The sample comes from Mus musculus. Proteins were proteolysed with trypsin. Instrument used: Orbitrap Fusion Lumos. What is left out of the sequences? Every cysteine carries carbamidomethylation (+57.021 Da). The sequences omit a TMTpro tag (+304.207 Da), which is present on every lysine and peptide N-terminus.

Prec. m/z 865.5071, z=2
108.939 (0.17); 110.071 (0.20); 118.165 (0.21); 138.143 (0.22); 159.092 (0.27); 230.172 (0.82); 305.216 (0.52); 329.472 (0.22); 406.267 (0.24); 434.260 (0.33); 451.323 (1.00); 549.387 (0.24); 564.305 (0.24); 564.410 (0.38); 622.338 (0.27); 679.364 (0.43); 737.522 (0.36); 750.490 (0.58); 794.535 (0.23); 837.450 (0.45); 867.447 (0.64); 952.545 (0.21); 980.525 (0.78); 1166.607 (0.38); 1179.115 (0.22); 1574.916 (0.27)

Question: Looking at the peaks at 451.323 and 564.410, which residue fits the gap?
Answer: That is a gap of 113.087, so it matches leucine or isoleucine (L/I) (residue mass 113.084).

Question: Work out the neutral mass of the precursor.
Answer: A neutral mass of 1729.000 Da follows from (m/z − 1.00728) × 2.

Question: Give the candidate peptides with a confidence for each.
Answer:
1. ESTSTGIWLK (99%)

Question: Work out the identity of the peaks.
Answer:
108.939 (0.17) n/a; 110.071 (0.20) n/a; 118.165 (0.21) n/a; 138.143 (0.22) n/a; 159.092 (0.27) imm W; 230.172 (0.82) n/a; 305.216 (0.52) whole tag; 329.472 (0.22) n/a; 406.267 (0.24) a1; 434.260 (0.33) b1; 451.323 (1.00) y1; 549.387 (0.24) n/a; 564.305 (0.24) n/a; 564.410 (0.38) y2; 622.338 (0.27) b3; 679.364 (0.43) n/a; 737.522 (0.36) n/a; 750.490 (0.58) y3; 794.535 (0.23) n/a; 837.450 (0.45) n/a; 867.447 (0.64) b6; 952.545 (0.21) n/a; 980.525 (0.78) b7; 1166.607 (0.38) b8; 1179.115 (0.22) n/a; 1574.916 (0.27) n/a

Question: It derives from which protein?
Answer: Macrophage colony-stimulating factor 1 receptor (Csf1r, P09581), residues 185 to 194.

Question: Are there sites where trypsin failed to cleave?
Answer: None.

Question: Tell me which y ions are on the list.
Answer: y1, y2 and y3.

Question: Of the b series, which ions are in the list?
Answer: b1, b3, b6, b7 and b8.